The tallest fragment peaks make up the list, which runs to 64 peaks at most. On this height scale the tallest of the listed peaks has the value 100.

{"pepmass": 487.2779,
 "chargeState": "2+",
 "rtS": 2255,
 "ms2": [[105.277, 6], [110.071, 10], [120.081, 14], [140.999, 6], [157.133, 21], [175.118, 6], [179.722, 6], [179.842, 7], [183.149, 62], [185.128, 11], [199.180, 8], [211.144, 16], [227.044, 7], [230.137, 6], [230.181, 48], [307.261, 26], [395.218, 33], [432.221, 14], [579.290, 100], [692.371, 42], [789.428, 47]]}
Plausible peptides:
  IAPIFQER (99%)
Modified residues: none | Elemental formula: C45H72N12O12 | Monoisotopic mass: 972.5393 Da | Matched intensity: 74% | Precursor neutral mass: 972.541 Da | Order taken from the database: I1-A2, Q6-E7
Explained peaks: 120.081 -> imm(F); 157.133 -> a2; 175.118 -> y1; 183.149 -> internal PI-CO; 185.128 -> b2; 211.144 -> internal PI; 395.218 -> y6(2+); 432.221 -> y3; 579.290 -> y4; 692.371 -> y5; 789.428 -> y6

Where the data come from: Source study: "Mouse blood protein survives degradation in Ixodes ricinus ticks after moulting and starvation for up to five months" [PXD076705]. The biological source of the sample is Ixodes ricinus. Peptides were produced with trypsin as the protease. Setup: Q Exactive HF, HCD.